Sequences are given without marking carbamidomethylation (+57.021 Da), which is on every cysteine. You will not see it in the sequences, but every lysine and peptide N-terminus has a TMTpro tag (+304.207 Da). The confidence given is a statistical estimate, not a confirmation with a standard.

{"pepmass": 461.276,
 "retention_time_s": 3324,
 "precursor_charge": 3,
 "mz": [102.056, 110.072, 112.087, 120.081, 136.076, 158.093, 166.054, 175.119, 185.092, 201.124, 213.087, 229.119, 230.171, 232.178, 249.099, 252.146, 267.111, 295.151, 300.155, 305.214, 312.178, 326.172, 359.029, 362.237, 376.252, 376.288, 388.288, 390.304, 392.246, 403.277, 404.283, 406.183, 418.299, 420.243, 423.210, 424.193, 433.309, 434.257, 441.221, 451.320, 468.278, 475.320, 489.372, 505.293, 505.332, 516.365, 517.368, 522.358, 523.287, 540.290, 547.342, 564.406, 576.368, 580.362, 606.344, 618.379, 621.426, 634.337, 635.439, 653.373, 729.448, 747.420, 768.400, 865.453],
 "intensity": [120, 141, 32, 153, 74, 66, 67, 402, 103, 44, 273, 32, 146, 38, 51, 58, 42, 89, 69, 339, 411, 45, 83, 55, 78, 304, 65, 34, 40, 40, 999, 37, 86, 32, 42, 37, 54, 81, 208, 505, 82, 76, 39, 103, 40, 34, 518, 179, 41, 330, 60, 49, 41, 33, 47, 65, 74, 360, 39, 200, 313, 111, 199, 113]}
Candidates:
1. VLPDIVEHR	0.99
Elemental formula: C56[13C]7H105N15[15N]2O17 | Backbone bonds with an ion: 8 of 8 | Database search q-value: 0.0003 | Residues whose order the peaks leave open: none
Annotation: E immonium 102.06 | H immonium 110.07 | R-NH3 immonium 112.09 | y1-NH3 158.09 | y1 175.12 | internal-PD-CO 185.09 | internal-DI-CO 201.12 | internal-PD 213.09 | internal-DI 229.12 | internal-EH-H2O 249.10 | internal-EH 267.11 | y2-NH3 295.15 | whole tag 305.21 | y2 312.18 | internal-LPD 326.17 | a1 376.29 | b1 404.28 | y3-H2O 423.21 | y3-NH3 424.19 | y3 441.22 | a2 489.37 | b2 517.37 | y4 540.29 | y5 653.37 | b4 729.45 | y6 768.40 | y7 865.45

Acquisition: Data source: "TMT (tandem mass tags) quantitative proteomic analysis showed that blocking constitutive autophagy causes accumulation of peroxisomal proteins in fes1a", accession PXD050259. Material from Arabidopsis thaliana was analysed. Sample conditions: material: seedlings; medium: MS solid medium. Protease for the digest: trypsin. Peptides were fragmented with HCD and the spectra were recorded on Q Exactive HF.